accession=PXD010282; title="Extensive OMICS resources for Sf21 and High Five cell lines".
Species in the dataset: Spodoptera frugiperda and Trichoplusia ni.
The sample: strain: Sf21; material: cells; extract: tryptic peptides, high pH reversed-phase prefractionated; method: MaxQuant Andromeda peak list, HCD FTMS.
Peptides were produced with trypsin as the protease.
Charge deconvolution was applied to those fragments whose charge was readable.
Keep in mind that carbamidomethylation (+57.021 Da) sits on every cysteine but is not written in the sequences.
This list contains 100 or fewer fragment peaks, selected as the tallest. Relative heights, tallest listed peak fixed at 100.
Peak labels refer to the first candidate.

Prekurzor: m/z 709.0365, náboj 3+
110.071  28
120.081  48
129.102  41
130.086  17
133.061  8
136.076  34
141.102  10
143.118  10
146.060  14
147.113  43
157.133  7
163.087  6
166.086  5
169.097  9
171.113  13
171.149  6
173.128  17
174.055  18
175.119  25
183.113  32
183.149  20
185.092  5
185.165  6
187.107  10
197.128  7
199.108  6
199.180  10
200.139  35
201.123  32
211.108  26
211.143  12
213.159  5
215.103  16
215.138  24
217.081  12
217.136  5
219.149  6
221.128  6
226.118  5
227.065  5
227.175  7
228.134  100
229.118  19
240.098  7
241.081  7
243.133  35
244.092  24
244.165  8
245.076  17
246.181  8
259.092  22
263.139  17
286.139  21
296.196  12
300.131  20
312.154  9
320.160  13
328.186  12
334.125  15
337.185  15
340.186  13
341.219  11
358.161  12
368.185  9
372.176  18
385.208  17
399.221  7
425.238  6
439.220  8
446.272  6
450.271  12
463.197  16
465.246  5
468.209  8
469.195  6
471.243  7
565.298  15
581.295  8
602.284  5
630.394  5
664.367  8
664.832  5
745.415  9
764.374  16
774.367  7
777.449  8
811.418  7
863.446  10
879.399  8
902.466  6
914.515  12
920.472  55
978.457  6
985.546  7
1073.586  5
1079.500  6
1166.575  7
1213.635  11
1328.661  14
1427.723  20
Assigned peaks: 110.071 Imm-H, 129.102 y1-H2O, 130.086 y1-NH3, 147.113 y1, 169.097 y2^2, 200.139 a2, 211.108 b2-NH3, 228.134 b2, 300.131 NNA internal, 320.160 y2-NH3, 328.186 EVV internal, 337.185 y2, 341.219 b3, 358.161 EEV internal, 372.176 LEE internal, 450.271 y3, 465.246 HLVD internal, 471.243 LEEV internal, 565.298 y4, 581.295 b5-H2O, 664.367 y5, 664.832 y11^2, 777.449 y6, 914.515 y7, 985.546 y8, 1213.635 y10, 1328.661 y11, 1427.723 y12
Proposed peptide: INLEEVVDNNAHLVDLW(kyn)K - high, 90%
Modified residues: oxidation to kynurenine on W17
Formula: C94H149N25O31
Calculated mass: 2124.0851 Da
Precursor mass error: +1.2 ppm
Bonds covered: 13 of 17
Measured neutral mass: 2124.088 Da